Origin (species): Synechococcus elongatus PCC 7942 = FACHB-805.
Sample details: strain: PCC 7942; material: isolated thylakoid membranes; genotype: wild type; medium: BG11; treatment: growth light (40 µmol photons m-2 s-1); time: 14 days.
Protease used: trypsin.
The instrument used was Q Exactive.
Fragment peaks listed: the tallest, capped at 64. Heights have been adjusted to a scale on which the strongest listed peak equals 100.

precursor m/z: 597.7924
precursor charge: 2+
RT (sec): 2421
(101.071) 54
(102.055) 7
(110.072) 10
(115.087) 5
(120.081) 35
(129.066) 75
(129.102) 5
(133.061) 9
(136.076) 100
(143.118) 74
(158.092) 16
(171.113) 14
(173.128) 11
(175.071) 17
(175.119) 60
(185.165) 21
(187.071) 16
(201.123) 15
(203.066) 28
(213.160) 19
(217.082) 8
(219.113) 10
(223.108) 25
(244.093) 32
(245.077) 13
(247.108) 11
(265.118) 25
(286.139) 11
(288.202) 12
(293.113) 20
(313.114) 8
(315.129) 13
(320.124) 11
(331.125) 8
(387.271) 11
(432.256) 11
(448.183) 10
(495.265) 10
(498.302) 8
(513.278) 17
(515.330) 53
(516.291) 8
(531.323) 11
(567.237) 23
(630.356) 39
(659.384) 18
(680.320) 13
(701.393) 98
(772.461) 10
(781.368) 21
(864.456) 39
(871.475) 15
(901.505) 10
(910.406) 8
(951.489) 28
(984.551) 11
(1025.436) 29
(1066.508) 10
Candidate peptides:
* GADSYADQVLR 99%
Modified residues: none; Error: +2.2 ppm; Explained intensity: 58%; Backbone bonds with an ion: 9 of 10; From protein: Uncharacterized protein (Synpcc7942_2006, Q31LN3); Taxon: Synechococcus elongatus; Neutral mass: 1193.570 Da; Order taken from the database: G1-A2
What each peak is: 175.12 = y_1, 288.20 = y_2, 387.27 = y_3, 515.33 = y_4, 630.36 = y_5, 701.39 = y_6, 864.46 = y_7, 951.49 = y_8, 1066.51 = y_9, 129.07 = b_2, 244.09 = b_3, 331.13 = b_4, 158.09 = y_1-NH3, 498.30 = y_4-NH3, 313.11 = b_4-H2O, 101.07 = a_2, 175.07 = internal-DS-CO, 185.17 = internal-VL-CO, 187.07 = internal-AD, 203.07 = internal-DS, 213.16 = internal-VL, 315.13 = internal-ADQ, 136.08 = imm(Y)